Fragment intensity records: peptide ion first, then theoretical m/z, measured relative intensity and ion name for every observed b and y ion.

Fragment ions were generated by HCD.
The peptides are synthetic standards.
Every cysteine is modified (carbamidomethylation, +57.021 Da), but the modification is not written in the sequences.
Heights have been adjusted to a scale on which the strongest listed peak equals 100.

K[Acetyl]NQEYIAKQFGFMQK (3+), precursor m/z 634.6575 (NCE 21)
136.08	4	imm. Y
147.11	12	y1
285.16	37	b2
413.21	5	b3
443.22	5	y7++
445.22	4	b7++
507.27	19	y8++
542.26	10	b4
542.78	20	y9++
573.30	13	b9++
599.33	13	y10++
610.30	16	y5
646.84	17	b10++
680.86	31	y11++
705.32	6	b5
745.38	37	y12++
748.88	5	b12++
757.37	29	y6
809.41	100	y13++
818.40	7	b6
866.43	72	y14++
885.43	24	y7
889.44	19	b7
1013.52	4	y8

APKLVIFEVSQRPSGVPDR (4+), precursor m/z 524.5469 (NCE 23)
175.12	2	y1
194.10	4	y3++
311.72	3	b6++
366.86	3	y10+++
385.25	7	b7++
387.20	11	y3
399.88	9	y11+++
410.28	1	b4
442.24	4	y8++
442.90	2	y12+++
449.77	20	b8++
491.92	18	y13+++
499.31	6	b9++
506.27	16	y9++
509.34	18	b5
529.61	1	y14+++
542.82	2	b10++
549.79	100	y10++
599.32	88	y11++
600.33	16	y16+++
622.43	34	b6
643.03	2	y17+++
663.84	57	y12++
675.38	3	y18+++
727.37	1	y7
737.38	28	y13++
769.50	9	b7
805.46	3	b15++
898.54	17	b8

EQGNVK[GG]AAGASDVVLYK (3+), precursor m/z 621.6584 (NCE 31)
147.11	20	y1
258.11	15	b2
310.18	31	y2
423.26	35	y3
429.17	6	b4
522.33	28	y4
528.24	16	b5
621.40	25	y5
668.37	20	y12++
717.90	6	y13++
736.42	25	y6
770.38	3	b6
803.43	8	y15++
823.46	68	y7
841.42	3	b7
894.49	26	y8
951.51	100	y9
1022.55	51	y10
1093.59	40	y11

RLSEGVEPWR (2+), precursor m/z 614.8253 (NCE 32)
175.12	54	y1
270.19	3	b2
321.68	1	b6++
357.22	2	b3
386.20	3	b7++
434.73	2	b8++
458.25	69	y3
486.27	17	b4
543.29	4	b5
587.29	2	y4
642.36	15	b6
743.38	40	y6
771.40	100	b7
868.45	3	b8
872.43	4	y7
959.46	17	y8
1054.53	17	b9
1072.54	19	y9

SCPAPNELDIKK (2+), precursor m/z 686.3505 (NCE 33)
147.11	17	y1
248.07	68	b2
275.21	6	y2
345.12	6	b3
388.29	11	y3
416.16	8	b4
478.77	64	y8++
503.32	7	y4
514.29	10	y9++
562.82	44	y10++
616.40	6	y5
642.83	5	y11++
745.45	6	y6
859.49	8	y7
956.54	92	y8
1027.58	15	y9
1124.63	100	y10

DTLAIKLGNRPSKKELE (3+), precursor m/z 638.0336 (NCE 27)
148.06	25	y1
217.08	25	b2
261.14	12	y2
330.17	25	b3
401.20	62	b4
579.32	25	y10++
635.86	62	y11++
699.91	100	y12++
756.45	88	y13++
761.96	12	b14++
791.97	100	y14++
848.51	38	y15++

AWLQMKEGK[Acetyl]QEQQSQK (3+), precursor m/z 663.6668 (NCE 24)
147.11	1	y1
258.12	39	b2
362.20	2	y3
371.21	6	b3
438.21	1	y7++
490.26	2	y4
499.27	2	b4
557.79	1	b9++
616.30	1	y10++
618.32	3	y5
621.82	1	b10++
630.31	2	b5
680.35	10	y11++
745.87	25	y12++
747.36	5	y6
809.90	41	y13++
814.40	1	b13++
857.91	9	b14++
866.44	100	y14++
875.42	5	y7
959.48	1	y15++
1102.55	1	y9
1114.57	1	b9
1231.59	1	y10

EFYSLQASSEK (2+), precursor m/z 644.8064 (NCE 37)
147.11	24	y1
276.16	14	y2
277.12	45	b2
363.19	45	y3
440.18	2	b3
450.22	76	y4
521.26	100	y5
649.32	60	y6
762.40	52	y7
849.43	98	y8
1012.49	43	y9

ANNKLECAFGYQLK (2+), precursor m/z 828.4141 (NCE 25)
147.11	14	y1
186.09	15	b2
260.20	19	y2
300.13	12	b3
388.26	20	y3
428.23	23	b4
541.31	46	b5
551.32	11	y4
553.26	2	b10++
608.34	40	y5
634.79	4	b11++
670.35	31	b6
678.85	26	y11++
698.82	9	b12++
735.87	47	y12++
755.41	25	y6
792.90	16	y13++
826.45	21	y7
830.38	11	b7
901.42	13	b8
986.48	55	y8
1048.49	16	b9
1105.51	8	b10
1115.52	100	y9
1228.60	100	y10
1268.57	15	b11
1356.70	10	y11
1396.63	16	b12
1470.74	3	y12
1509.72	5	b13

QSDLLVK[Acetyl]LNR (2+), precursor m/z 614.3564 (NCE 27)
175.12	6	y1
216.10	12	b2
289.16	17	y2
331.12	12	b3
336.21	3	y5++
392.76	8	y6++
402.25	27	y3
444.21	11	b4
449.30	2	y7++
557.29	8	b5
572.35	82	y4
656.36	4	b6
671.42	100	y5
784.50	59	y6
826.47	2	b7
897.59	14	y7
1012.61	28	y8
1099.65	12	y9

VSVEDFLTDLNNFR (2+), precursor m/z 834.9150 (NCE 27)
175.12	8	y1
187.11	18	b2
286.18	6	b3
322.19	6	y2
415.22	4	b4
436.23	8	y3
530.25	10	b5
550.27	12	y4
663.36	22	y5
677.31	6	b6
778.38	22	y6
879.43	100	y7
992.52	45	y8
1139.58	33	y9
1254.61	33	y10
1383.65	33	y11
1482.72	6	y12